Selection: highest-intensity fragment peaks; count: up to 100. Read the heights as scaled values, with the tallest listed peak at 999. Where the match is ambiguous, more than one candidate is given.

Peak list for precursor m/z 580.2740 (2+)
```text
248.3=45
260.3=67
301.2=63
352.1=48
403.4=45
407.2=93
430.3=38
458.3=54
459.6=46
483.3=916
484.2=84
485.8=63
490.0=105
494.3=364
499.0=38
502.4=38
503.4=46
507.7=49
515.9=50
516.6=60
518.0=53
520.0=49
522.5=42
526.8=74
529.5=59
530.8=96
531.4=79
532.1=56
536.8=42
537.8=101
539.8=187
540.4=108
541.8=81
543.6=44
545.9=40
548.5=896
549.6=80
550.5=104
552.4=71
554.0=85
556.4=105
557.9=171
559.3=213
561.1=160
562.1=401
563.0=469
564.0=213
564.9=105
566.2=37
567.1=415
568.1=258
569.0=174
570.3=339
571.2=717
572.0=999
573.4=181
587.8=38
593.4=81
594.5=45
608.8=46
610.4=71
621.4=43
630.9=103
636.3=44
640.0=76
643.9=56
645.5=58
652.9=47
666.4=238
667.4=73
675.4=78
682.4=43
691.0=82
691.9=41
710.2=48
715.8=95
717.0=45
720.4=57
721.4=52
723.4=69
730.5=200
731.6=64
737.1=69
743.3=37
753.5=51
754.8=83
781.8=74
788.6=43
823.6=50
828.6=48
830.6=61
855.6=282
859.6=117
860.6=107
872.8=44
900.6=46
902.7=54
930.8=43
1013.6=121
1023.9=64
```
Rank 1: GNEEHVSM(+15.99)IK
Probability: 0.99
Molecular formula: C47H78N14O18S; Intensity explained: 21%; Cleavages seen: 7 of 9; Source protein: 14-3-3 domain-containing protein (SELMODRAFT_229825, D8QPI4); Residues: 79-88; Species: Selaginella moellendorffii; Observed mass: 1158.533 Da; Order not fixed by the main ion series: G1-E3
Identified fragments:
| m/z | ion |
|---|---|
| 571.2 | parent-H2O++ |
| 567.1 | b5 |
| 494.3 | y4 |
| 666.4 | b6 |
| 730.5 | y6 |
| 1013.6 | b9 |
| 859.6 | y7 |
| 407.2 | y3 |
| 593.4 | y5 |
| 667.4 | b6 iso1 |
| 260.3 | y2 |
| 731.6 | y6 iso1 |
| 301.2 | b3 |
| 753.5 | b7 |

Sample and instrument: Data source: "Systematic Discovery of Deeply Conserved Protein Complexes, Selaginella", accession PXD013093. The sample derives from Selaginella moellendorffii. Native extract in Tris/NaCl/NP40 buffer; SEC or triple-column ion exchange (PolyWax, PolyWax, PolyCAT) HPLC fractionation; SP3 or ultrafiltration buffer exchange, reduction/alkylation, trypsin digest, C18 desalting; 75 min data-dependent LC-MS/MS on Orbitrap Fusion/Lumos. Sample details: run type: fraction series; material: green tissue; extract: native protein extract, size exclusion chromatography; fraction: SEC fraction 05. Peptides were generated by digestion with trypsin. Instrument for these spectra: Orbitrap Fusion Lumos. Fragment m/z values are accurate only to about 0.5.